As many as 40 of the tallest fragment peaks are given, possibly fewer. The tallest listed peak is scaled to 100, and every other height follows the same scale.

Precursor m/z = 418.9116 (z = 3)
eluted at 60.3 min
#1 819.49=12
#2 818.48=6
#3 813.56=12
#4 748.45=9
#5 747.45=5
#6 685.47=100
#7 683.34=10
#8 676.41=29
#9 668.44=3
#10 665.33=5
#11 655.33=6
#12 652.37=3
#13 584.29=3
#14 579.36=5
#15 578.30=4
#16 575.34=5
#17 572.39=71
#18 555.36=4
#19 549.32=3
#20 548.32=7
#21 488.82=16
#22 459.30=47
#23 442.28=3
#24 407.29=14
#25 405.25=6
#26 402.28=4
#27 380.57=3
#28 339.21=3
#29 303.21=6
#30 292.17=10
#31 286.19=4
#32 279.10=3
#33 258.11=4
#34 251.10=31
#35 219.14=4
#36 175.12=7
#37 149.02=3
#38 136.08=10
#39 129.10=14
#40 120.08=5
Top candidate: DYYKILGVKR (prob. 0.99)
Mods: none
Elemental formula: C59H95N15O15
Monoisotopic mass: 1253.7132 Da
Explained intensity: 74%
Backbone bonds with an ion: 9 of 9
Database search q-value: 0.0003
Protein match: DnaJ homolog subfamily C member 3 (Dnajc3, Q91YW3)
Location: 394-403
Neutral mass: 1253.713 Da
Ion assignments:
#1 819.49=12 ?
#2 818.48=6 ?
#3 813.56=12 y7
#4 748.45=9 ?
#5 747.45=5 ?
#6 685.47=100 y6
#7 683.34=10 b5
#8 676.41=29 ?
#9 668.44=3 y6-17
#10 665.33=5 b5-18
#11 655.33=6 ?
#12 652.37=3 ?
#13 584.29=3 ?
#14 579.36=5 ?
#15 578.30=4 ?
#16 575.34=5 ?
#17 572.39=71 y5
#18 555.36=4 y5-17
#19 549.32=3 ?
#20 548.32=7 ?
#21 488.82=16 y8^2
#22 459.30=47 y4
#23 442.28=3 y4-17
#24 407.29=14 y7^2
#25 405.25=6 int YKI
#26 402.28=4 y3
#27 380.57=3 y9^3
#28 339.21=3 ?
#29 303.21=6 y2
#30 292.17=10 int YK
#31 286.19=4 y2-17
#32 279.10=3 b2
#33 258.11=4 ?
#34 251.10=31 a2
#35 219.14=4 ?
#36 175.12=7 y1
#37 149.02=3 ?
#38 136.08=10 Imm-Y
#39 129.10=14 ?
#40 120.08=5 ?

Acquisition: Biological source: Mus musculus. Experimental condition: strain: CBB6F1; material: mandible (dentary); genotype: wild type; treatment: post-mortem at 21 °C; time: 24 h post-mortem. The sample was digested using trypsin. Instrument used: Q Exactive.